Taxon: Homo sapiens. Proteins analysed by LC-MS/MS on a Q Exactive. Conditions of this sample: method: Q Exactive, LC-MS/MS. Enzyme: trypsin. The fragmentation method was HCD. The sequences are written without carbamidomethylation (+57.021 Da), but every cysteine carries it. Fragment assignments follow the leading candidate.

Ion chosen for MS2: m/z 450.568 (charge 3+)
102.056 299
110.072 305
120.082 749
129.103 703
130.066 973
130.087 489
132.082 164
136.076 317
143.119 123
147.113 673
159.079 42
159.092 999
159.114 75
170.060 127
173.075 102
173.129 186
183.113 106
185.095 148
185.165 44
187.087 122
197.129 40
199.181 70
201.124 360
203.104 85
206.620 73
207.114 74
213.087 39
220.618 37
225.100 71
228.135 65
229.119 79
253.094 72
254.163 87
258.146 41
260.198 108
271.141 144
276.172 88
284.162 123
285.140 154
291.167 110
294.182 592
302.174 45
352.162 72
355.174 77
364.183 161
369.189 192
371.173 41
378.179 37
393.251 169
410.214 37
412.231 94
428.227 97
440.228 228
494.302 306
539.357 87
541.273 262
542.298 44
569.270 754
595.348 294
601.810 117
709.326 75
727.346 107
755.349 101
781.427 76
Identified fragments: 102.056 = immonium E, 120.082 = immonium F, 129.103 = y1-H2O, 130.087 = y1-NH3, 147.113 = y1, 159.092 = immonium W, 173.129 = internal-TV-CO, 183.113 = internal-TV-H2O, 197.129 = y3^2, 201.124 = internal-TV, 203.104 = internal-TT, 220.618 = b4^2, 254.163 = b2, 276.172 = y2-H2O, 284.162 = internal-TTV-H2O, 285.140 = b5^2, 294.182 = y2, 302.174 = internal-TTV, 352.162 = b3-NH3, 369.189 = b3, 378.179 = b6^2, 393.251 = y3, 412.231 = a4, 440.228 = b4, 494.302 = y4, 541.273 = a5, 569.270 = b5, 595.348 = y5, 755.349 = b6, 781.427 = y6
Candidate sequences:
1. PRDAEWTTVFK (secure)
Chemical formula: C62H92N16O18
Calculated monoisotopic mass: 1348.6776 Da
Share of listed intensity explained: 66%
From protein: Splicing regulator ARVCF (ARVCF, O00192)
Precursor neutral mass: 1348.682 Da
Order not shown by the fragments: P1-R2